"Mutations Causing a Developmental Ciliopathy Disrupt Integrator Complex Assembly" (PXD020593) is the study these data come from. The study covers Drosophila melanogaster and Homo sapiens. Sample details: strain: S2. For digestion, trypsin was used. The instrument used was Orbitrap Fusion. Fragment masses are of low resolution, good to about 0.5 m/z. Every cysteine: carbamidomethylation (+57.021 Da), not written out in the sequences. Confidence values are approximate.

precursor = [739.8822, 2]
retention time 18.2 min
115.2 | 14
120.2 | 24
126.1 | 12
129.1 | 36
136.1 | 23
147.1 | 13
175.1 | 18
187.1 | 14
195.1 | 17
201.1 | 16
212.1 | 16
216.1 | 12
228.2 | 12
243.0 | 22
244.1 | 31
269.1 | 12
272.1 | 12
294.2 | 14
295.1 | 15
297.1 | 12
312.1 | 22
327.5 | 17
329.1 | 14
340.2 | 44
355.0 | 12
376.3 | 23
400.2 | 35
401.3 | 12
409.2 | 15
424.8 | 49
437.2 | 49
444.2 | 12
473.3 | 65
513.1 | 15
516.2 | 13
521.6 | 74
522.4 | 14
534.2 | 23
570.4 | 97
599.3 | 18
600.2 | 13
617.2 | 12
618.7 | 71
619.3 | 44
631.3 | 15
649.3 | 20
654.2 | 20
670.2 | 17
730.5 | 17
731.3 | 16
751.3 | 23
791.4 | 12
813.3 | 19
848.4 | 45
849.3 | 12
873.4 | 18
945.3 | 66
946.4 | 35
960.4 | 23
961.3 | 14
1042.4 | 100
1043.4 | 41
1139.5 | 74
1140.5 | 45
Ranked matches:
1) AGGGPPPPPPPPMPGR - secure
Molecular formula: C67H103N19O17S | Calculated mass: 1477.7500 Da | Precursor mass error: -0.1 ppm | Intensity explained: 62% | Bond coverage: 10 of 15
Annotation: 175.1 y1, 329.1 y3, 654.2 y6, 751.3 y7, 848.4 y8, 424.8 y8^2, 945.3 y9, 473.3 y9^2, 1042.4 y10, 521.6 y10^2, 1139.5 y11, 570.4 y11^2, 618.7 y12^2, 129.1 b2, 243.0 b4, 340.2 b5, 437.2 b6, 534.2 b7, 631.3 b8, 516.2 b7-18, 409.2 a6, 312.1 a5 or y3-17, 849.3 y8+i, 946.4 y9+i, 1043.4 y10+i, 1140.5 y11+i